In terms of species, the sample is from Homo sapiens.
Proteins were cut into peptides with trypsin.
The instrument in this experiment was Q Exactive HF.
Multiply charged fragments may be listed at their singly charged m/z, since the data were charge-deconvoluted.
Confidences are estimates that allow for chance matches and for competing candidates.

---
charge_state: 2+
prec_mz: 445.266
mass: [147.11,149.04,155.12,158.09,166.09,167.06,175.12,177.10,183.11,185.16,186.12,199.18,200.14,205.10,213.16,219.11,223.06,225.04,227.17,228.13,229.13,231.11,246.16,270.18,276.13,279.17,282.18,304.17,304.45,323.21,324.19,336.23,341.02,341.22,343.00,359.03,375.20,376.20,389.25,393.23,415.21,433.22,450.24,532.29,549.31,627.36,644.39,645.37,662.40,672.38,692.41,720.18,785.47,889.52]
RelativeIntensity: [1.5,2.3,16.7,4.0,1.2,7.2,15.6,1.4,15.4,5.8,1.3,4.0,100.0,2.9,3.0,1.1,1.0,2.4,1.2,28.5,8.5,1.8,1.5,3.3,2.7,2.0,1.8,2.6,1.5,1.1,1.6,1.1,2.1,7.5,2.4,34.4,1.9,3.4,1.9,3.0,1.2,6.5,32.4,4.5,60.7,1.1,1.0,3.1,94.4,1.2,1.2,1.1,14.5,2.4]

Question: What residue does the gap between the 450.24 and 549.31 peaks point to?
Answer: It works out to 99.07, which fits valine (V) (residue mass 99.07).

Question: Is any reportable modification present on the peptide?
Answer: No, none to report.

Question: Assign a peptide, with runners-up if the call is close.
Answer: NIIVGFAR - 99%

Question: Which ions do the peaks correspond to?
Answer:
* 158.09 = y1-17
* 175.12 = y1
* 177.10 = internal GF-28
* 185.16 = internal IV-28
* 199.18 = internal II-28
* 200.14 = a2
* 205.10 = internal GF
* 213.16 = internal IV
* 219.11 = internal FA
* 227.17 = internal II
* 228.13 = b2
* 229.13 = y2-17
* 246.16 = y2
* 270.18 = internal IVG
* 276.13 = internal GFA
* 304.17 = internal VGF
* 323.21 = b3-18
* 324.19 = b3-17
* 341.22 = b3
* 375.20 = internal VGFA
* 376.20 = y3-17
* 393.23 = y3
* 433.22 = y4-17
* 450.24 = y4
* 532.29 = y5-17
* 549.31 = y5
* 645.37 = y6-17
* 662.40 = y6
* 889.52 = p

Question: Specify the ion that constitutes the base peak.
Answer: The identity of the m/z 200.14 peak is a2: the first 2 residues (NI), charge 1+, minus CO.